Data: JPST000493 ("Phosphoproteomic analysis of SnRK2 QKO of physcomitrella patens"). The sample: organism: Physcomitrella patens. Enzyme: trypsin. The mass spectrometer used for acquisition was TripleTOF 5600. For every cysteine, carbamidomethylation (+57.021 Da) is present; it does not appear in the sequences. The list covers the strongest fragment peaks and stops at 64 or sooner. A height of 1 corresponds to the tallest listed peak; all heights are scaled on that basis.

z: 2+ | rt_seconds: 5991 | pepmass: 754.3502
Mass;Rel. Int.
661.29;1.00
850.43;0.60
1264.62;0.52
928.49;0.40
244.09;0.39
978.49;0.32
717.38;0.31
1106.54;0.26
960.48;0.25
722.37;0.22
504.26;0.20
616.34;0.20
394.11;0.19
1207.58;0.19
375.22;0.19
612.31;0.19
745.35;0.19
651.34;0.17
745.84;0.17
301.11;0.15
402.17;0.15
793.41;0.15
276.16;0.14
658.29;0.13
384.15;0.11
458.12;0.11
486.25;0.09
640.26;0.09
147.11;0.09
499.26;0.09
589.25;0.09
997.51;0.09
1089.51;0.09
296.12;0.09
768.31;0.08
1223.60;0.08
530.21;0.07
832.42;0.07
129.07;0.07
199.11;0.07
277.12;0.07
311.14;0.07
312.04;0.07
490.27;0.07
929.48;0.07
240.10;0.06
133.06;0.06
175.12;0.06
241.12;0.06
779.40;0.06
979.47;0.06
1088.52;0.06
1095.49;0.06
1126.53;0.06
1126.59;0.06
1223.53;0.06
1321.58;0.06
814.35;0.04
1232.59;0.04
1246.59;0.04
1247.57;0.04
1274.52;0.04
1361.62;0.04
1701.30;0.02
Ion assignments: 147.11 is y(1) +K, 276.16 is y(2) +E, 375.22 is y(3) +V, 504.26 is y(4) +E, 651.34 is y(5) +F, 722.37 is y(6) +A, 793.41 is y(7) +A, 850.43 is y(8) +G, 978.49 is y(9) +Q, 1106.54 is y(10) +Q, 1207.58 is y(11) +T, 1264.62 is y(12) +G, 244.09 is b(2) +DQ, 301.11 is b(3) +G, 658.29 is b(6) +TQQ, 1361.62 is b(13), 486.25 is y(4)-H2O, 832.42 is y(8)-H2O, 960.48 is y(9)-H2O, 1088.52 is y(10)-H2O, 1089.51 is y(10)-NH3, 1246.59 is y(12)-H2O, 1247.57 is y(12)-NH3, 384.15 is b(4)-H2O, 640.26 is b(6)-H2O, 745.35 is precursor-H2O++, 745.84 is precursor-NH3++, 129.07 is int. GA
Suggested sequence: DQGTQQGAAFEVEK, good, 90%
Modified residues: none
Chemical formula: C63H98N18O25
Mass error: -6.1 ppm
Intensity explained: 54%
Cleavages seen: 12 of 13
Measured neutral mass: 1506.686 Da